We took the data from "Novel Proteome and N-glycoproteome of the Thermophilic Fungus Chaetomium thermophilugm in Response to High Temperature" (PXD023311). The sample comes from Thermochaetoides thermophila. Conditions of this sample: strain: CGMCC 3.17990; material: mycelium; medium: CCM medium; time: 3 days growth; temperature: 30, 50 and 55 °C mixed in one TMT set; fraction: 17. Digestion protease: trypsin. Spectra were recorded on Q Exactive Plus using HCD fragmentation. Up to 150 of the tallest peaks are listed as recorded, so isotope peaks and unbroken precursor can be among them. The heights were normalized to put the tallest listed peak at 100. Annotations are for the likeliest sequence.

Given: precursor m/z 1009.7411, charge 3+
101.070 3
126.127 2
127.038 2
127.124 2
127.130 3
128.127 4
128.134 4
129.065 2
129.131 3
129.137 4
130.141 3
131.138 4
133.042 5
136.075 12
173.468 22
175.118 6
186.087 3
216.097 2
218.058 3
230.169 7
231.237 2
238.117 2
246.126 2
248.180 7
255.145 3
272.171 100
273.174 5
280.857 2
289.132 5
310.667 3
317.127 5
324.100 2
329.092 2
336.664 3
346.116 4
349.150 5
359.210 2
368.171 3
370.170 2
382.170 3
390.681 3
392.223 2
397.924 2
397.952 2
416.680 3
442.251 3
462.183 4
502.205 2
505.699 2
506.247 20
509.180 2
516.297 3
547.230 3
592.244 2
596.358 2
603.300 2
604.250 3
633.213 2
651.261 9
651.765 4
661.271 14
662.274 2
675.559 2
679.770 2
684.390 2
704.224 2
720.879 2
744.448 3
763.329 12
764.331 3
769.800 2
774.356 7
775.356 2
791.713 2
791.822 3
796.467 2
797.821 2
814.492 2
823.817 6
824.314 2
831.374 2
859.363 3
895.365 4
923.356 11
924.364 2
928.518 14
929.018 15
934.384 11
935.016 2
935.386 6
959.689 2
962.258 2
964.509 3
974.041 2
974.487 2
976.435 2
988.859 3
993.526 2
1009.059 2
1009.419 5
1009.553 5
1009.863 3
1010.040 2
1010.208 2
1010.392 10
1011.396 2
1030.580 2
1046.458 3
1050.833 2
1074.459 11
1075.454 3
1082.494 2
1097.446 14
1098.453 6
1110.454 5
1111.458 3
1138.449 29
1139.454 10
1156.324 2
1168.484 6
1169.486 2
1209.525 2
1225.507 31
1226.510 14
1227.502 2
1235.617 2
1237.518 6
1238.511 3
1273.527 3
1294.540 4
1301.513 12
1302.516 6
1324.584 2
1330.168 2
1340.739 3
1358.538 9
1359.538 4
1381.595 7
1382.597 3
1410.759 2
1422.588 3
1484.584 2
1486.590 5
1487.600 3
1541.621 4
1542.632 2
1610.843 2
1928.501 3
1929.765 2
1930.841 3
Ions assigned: y1 at 175.118, y2 at 272.171, y4 at 547.230, y5 at 604.250, y6 at 661.271, y7 at 774.356, y8 at 934.384, y9 at 1097.446, y10 at 1168.484, y11 at 1225.507, y12 at 1324.584, y13 at 1381.595, y14 at 1541.621, b1 at 359.210, b2 at 506.247, b3 at 603.300, b4 at 763.329, b5 at 923.356, b7 at 1138.449, b8 at 1301.513, b9 at 1358.538, b10 at 1486.590, y2-NH3 at 255.145, y3-NH3 at 370.170, b2-CH4SO at 442.251, b5-CH4SO at 859.363, b7-CH4SO at 1074.459, b8-CH4SO at 1237.518, b9-CH4SO at 1294.540, b10-CH4SO at 1422.588, a5 at 895.365, a7 at 1110.454, int GA at 129.065, int GQ at 186.087, int SQ at 216.097, int C[Carbamidomethyl]G at 218.058, int C[Carbamidomethyl]GV at 317.127, int YC[Carbamidomethyl] at 324.100, int GQC[Carbamidomethyl] at 346.116, int QYG at 349.150, int YGQC[Carbamidomethyl] at 509.180, int PC[Carbamidomethyl]C[Carbamidomethyl]SQ at 633.213, immonium Q at 101.070, immonium C(cam) at 133.042, immonium Y at 136.075, cleaved tag at 230.169, reporter at 126.127, reporter at 127.124, reporter at 127.130, reporter at 128.127, reporter at 128.134, reporter at 129.131, reporter at 129.137, reporter at 130.141, reporter at 131.138, y2 iso1 at 273.174, y6 iso1 at 662.274, b4 iso1 at 764.331, y7 iso1 at 775.356, b5 iso1 at 924.364, y8 iso1 at 935.386, b7-CH4SO iso1 at 1075.454, y9 iso1 at 1098.453, a7 iso1 at 1111.458, b7 iso1 at 1139.454, y10 iso1 at 1169.486, y11 iso1 at 1226.510, y11 iso2 at 1227.502, b8-CH4SO iso1 at 1238.511, b8 iso1 at 1302.516, b9 iso1 at 1359.538, y13 iso1 at 1382.597, b10 iso1 at 1487.600, y14 iso1 at 1542.632
Potential peptides:
#1 [TMT6plex]-EM[Oxidation]PC[Carbamidomethyl]C[Carbamidomethyl]SQYGQC[Carbamidomethyl]GVGAYC[Carbamidomethyl]LGGC[Carbamidomethyl]DPR, 99%
Mods: a TMT 6/10/11-plex tag on the N-terminus, oxidation on M2, carbamidomethylation on C4, carbamidomethylation on C5, carbamidomethylation on C11, carbamidomethylation on C17 and carbamidomethylation on C21; Molecular formula: C118[13C]4H188N35[15N]O42S6; Calculated mass: 3026.2111 Da; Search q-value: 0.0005; Species: Chaetomium thermophilum; Precursor neutral mass: 3026.201 Da; Residues whose order the peaks leave open: S6-Q7, C21-D22